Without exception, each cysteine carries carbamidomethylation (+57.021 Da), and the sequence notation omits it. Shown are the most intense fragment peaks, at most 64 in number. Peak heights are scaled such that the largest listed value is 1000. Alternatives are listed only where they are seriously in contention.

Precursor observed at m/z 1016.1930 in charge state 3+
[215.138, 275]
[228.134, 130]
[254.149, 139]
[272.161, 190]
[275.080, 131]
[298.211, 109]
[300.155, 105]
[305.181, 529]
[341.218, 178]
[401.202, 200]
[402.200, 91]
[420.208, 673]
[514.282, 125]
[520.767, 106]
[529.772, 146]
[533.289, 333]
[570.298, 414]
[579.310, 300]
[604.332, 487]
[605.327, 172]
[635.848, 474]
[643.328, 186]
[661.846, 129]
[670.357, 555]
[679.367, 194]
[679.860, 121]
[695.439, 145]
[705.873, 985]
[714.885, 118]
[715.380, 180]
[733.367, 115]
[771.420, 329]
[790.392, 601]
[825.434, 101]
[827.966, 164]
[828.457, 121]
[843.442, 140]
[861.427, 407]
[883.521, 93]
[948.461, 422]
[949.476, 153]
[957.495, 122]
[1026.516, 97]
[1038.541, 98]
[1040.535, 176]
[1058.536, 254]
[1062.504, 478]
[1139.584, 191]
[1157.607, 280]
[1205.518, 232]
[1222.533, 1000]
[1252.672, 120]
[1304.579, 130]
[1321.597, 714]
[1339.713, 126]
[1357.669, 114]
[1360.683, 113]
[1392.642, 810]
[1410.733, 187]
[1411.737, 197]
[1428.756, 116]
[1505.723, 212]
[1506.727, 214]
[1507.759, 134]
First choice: TLGELESLNTVLSALLAVCNSAGEALDTGK, probability 99%
Modifications: only the fixed ones
Formula: C129H220N34O48S
Precursor mass error: +1.0 ppm
Explained intensity: 68%
Protein: FIGNL1-interacting regulator of recombination and mitosis (FIRRM, Q9NSG2)
Taxon: Homo sapiens
Observed mass: 3045.557 Da
Order not shown by the fragments: T1-L2, S7-L8, L12-A14, T28-K30
Marked peaks: {"b2": 215.138, "internal LN": 228.134, "b3-H2O": 254.149, "b3": 272.161, "internal CN": 275.080, "internal ALL": 298.211, "internal LGE": 300.155, "y3": 305.181, "b4": 401.202, "y4-H2O": 402.200, "y4": 420.208, "b5": 514.282, "y5": 533.289, "y6": 604.332, "y6 M+1": 605.327, "b6": 643.328, "y7": 733.367, "y8": 790.392, "b8-H2O": 825.434, "b8": 843.442, "y9": 861.427, "y10": 948.461, "y10 M+1": 949.476, "b9": 957.495, "b10-H2O": 1040.535, "b10": 1058.536, "y11": 1062.504, "b11-H2O": 1139.584, "b11": 1157.607, "y12-NH3": 1205.518, "y12": 1222.533, "b12-H2O": 1252.672, "y13-NH3": 1304.579, "y13": 1321.597, "b13-H2O": 1339.713, "y14": 1392.642, "b14-H2O": 1410.733, "b14-NH3": 1411.737, "b14": 1428.756, "y15": 1505.723, "y15 M+1": 1506.727}

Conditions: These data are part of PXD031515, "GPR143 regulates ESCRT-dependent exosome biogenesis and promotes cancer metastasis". Organism(s): Homo sapiens. Spectra from Q Exactive.